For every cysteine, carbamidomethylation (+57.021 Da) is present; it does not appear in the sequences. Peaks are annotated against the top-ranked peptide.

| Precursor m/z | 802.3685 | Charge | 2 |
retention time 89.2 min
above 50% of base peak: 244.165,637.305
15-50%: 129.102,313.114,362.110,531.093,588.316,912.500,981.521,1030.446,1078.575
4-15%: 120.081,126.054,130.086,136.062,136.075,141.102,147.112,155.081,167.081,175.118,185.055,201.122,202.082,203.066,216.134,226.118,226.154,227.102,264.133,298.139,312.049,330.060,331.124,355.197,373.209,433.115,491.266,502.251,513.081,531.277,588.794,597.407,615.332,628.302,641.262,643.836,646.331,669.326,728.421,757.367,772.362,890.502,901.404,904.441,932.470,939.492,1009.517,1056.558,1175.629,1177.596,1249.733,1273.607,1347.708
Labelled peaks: 129.102 (y1-H2O), 130.086 (y1-NH3), 147.112 (y1), 185.055 (b2-H2O), 201.122 (int SL), 203.066 (b2), 226.118 (int QP), 226.154 (y2-H2O), 227.102 (int EP), 244.165 (y2), 313.114 (b3-H2O), 331.124 (b3), 355.197 (y3-H2O), 362.110 (int PPS[Phospho]), 373.209 (y3), 491.266 (y9-H3PO4++), 502.251 (y4), 588.316 (y11-H3PO4++), 615.332 (y5), 628.302 (y11-H2O++), 637.305 (y11++), 728.421 (y6), 912.500 (y8), 981.521 (y9-H3PO4), 1078.575 (y10-H3PO4), 1175.629 (y11-H3PO4), 1273.607 (y11)
Plausible peptides: {"DSQPPS[Phospho]PSLLEEPK": "almost certain"}
Molecular formula: C66H107N16O28P; Precursor error: +2.9 ppm; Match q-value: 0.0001

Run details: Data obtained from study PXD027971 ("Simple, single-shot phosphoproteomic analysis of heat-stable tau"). The study covers Macaca mulatta and Rattus norvegicus. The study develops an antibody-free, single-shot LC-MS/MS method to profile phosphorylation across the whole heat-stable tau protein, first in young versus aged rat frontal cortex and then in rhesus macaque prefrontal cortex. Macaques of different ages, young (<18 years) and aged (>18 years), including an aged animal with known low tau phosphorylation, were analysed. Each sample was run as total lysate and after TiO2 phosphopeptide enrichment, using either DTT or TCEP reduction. The digesting enzyme was trypsin. The instrument in this experiment was Q Exactive.